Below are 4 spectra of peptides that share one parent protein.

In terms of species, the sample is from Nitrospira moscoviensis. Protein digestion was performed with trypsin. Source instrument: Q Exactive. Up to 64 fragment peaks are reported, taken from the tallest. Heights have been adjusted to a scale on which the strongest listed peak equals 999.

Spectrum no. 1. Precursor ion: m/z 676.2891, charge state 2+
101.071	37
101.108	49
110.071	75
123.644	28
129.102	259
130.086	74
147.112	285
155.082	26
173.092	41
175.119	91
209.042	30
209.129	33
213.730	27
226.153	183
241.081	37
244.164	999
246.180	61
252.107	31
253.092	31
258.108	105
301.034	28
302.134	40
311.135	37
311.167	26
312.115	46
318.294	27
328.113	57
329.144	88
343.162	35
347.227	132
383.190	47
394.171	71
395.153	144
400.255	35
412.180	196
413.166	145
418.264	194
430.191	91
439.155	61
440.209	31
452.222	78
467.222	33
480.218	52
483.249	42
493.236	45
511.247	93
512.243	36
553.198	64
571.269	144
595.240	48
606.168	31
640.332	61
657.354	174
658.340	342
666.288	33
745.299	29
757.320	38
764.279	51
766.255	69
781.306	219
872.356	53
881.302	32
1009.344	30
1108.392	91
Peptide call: VENHDADPDDPK (99%)
Ions assigned:
101.071	37 <?>
101.108	49 <immonium K>
110.071	75 <immonium H>
123.644	28 <?>
129.102	259 <y1-H2O>
130.086	74 <y1-NH3>
147.112	285 <y1>
155.082	26 <?>
173.092	41 <?>
175.119	91 <?>
209.042	30 <?>
209.129	33 <?>
213.730	27 <?>
226.153	183 <y2-H2O>
241.081	37 <?>
244.164	999 <y2>
246.180	61 <?>
252.107	31 <?>
253.092	31 <?>
258.108	105 <?>
301.034	28 <?>
302.134	40 <?>
311.135	37 <?>
311.167	26 <?>
312.115	46 <?>
318.294	27 <?>
328.113	57 <int(DPD)>
329.144	88 <?>
343.162	35 <b3>
347.227	132 <?>
383.190	47 <?>
394.171	71 <?>
395.153	144 <?>
400.255	35 <?>
412.180	196 <?>
413.166	145 <?>
418.264	194 <?>
430.191	91 <?>
439.155	61 <int(HDAD)>
440.209	31 <?>
452.222	78 <a4>
467.222	33 <?>
480.218	52 <b4>
483.249	42 <?>
493.236	45 <?>
511.247	93 <?>
512.243	36 <?>
553.198	64 <?>
571.269	144 <y5>
595.240	48 <b5>
606.168	31 <?>
640.332	61 <?>
657.354	174 <?>
658.340	342 <?>
666.288	33 <b6>
745.299	29 <?>
757.320	38 <?>
764.279	51 <b7-NH3>
766.255	69 <?>
781.306	219 <b7>
872.356	53 <y8>
881.302	32 <?>
1009.344	30 <?>
1108.392	91 <?>

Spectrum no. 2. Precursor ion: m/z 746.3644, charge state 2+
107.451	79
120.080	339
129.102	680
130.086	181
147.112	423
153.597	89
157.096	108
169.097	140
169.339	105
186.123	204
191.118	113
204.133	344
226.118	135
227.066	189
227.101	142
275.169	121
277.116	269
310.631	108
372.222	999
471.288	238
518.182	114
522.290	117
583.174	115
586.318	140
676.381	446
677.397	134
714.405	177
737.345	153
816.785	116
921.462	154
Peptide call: EDGSFEIKDVPAGK (99%)
Ions assigned:
107.451	79 <?>
120.080	339 <immonium F>
129.102	680 <y1-H2O>
130.086	181 <y1-NH3>
147.112	423 <y1>
153.597	89 <?>
157.096	108 <?>
169.097	140 <int(PA)>
169.339	105 <?>
186.123	204 <y2-H2O>
191.118	113 <?>
204.133	344 <y2>
226.118	135 <int(PAG)>
227.066	189 <b2-H2O>
227.101	142 <?>
275.169	121 <y3>
277.116	269 <int(FE)>
310.631	108 <?>
372.222	999 <y4>
471.288	238 <y5>
518.182	114 <b5-H2O>
522.290	117 <?>
583.174	115 <?>
586.318	140 <y6>
676.381	446 <?>
677.397	134 <?>
714.405	177 <y7>
737.345	153 <?>
816.785	116 <?>
921.462	154 <?>

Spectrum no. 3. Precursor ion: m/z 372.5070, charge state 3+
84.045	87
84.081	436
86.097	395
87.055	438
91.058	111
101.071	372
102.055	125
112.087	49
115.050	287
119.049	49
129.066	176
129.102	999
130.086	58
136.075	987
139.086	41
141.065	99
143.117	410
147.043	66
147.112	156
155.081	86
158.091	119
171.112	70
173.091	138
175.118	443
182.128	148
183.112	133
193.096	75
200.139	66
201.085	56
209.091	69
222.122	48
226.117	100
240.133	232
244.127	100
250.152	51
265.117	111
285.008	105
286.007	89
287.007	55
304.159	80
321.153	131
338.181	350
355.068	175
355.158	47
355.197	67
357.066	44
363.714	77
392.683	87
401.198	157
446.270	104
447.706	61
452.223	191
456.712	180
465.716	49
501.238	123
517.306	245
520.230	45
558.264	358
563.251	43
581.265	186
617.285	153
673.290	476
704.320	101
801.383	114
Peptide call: GGAEKDGYYR (99%)
Ions assigned:
84.045	87 <immonium E-H2O>
84.081	436 <immonium K-NH3>
86.097	395 <?>
87.055	438 <a2>
91.058	111 <?>
101.071	372 <?>
102.055	125 <immonium E>
112.087	49 <immonium R-NH3>
115.050	287 <b2>
119.049	49 <?>
129.066	176 <?>
129.102	999 <?>
130.086	58 <?>
136.075	987 <immonium Y>
139.086	41 <?>
141.065	99 <?>
143.117	410 <?>
147.043	66 <?>
147.112	156 <?>
155.081	86 <?>
158.091	119 <a3>
171.112	70 <?>
173.091	138 <?>
175.118	443 <y1>
182.128	148 <?>
183.112	133 <?>
193.096	75 <?>
200.139	66 <?>
201.085	56 <?>
209.091	69 <?>
222.122	48 <?>
226.117	100 <?>
240.133	232 <?>
244.127	100 <?>
250.152	51 <?>
265.117	111 <?>
285.008	105 <?>
286.007	89 <?>
287.007	55 <?>
304.159	80 <?>
321.153	131 <y2-NH3>
338.181	350 <y2>
355.068	175 <?>
355.158	47 <?>
355.197	67 <?>
357.066	44 <?>
363.714	77 <?>
392.683	87 <y6-NH3^2+>
401.198	157 <y6^2+>
446.270	104 <?>
447.706	61 <?>
452.223	191 <?>
456.712	180 <y7-H2O^2+>
465.716	49 <y7^2+>
501.238	123 <y3>
517.306	245 <?>
520.230	45 <?>
558.264	358 <y4>
563.251	43 <?>
581.265	186 <?>
617.285	153 <?>
673.290	476 <y5>
704.320	101 <?>
801.383	114 <y6>

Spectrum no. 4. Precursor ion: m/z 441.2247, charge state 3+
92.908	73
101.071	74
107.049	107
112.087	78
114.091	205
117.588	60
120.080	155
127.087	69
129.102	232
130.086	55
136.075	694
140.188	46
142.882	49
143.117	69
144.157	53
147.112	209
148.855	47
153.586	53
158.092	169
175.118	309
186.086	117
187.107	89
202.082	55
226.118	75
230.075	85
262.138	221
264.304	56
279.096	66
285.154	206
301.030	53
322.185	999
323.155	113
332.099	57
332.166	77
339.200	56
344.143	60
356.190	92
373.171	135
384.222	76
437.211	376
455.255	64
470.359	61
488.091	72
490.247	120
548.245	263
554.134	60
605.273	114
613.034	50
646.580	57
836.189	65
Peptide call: NAVVAVYDVEDK (99%)
Ions assigned:
92.908	73 <?>
101.071	74 <?>
107.049	107 <?>
112.087	78 <?>
114.091	205 <?>
117.588	60 <?>
120.080	155 <?>
127.087	69 <?>
129.102	232 <y1-H2O>
130.086	55 <y1-NH3>
136.075	694 <immonium Y>
140.188	46 <?>
142.882	49 <?>
143.117	69 <?>
144.157	53 <?>
147.112	209 <y1>
148.855	47 <?>
153.586	53 <?>
158.092	169 <a2>
175.118	309 <?>
186.086	117 <b2>
187.107	89 <?>
202.082	55 <?>
226.118	75 <?>
230.075	85 <?>
262.138	221 <y2>
264.304	56 <?>
279.096	66 <?>
285.154	206 <b3>
301.030	53 <?>
322.185	999 <?>
323.155	113 <?>
332.099	57 <?>
332.166	77 <?>
339.200	56 <?>
344.143	60 <int(DVE)>
356.190	92 <?>
373.171	135 <y3-H2O>
384.222	76 <b4>
437.211	376 <?>
455.255	64 <b5>
470.359	61 <?>
488.091	72 <?>
490.247	120 <y4>
548.245	263 <?>
554.134	60 <?>
605.273	114 <y5>
613.034	50 <?>
646.580	57 <?>
836.189	65 <?>

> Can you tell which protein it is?
Rhamnogalacturonan lyase domain-containing protein (NITMOv2_3655, A0A0K2GHF5).

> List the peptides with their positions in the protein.
NAVVAVYDVEDK (85-96), VENHDADPDDPK (129-140), GGAEKDGYYR (182-191), EDGSFEIKDVPAGK (217-230).

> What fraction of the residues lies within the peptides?
48 of 265 amino acid residues (18%).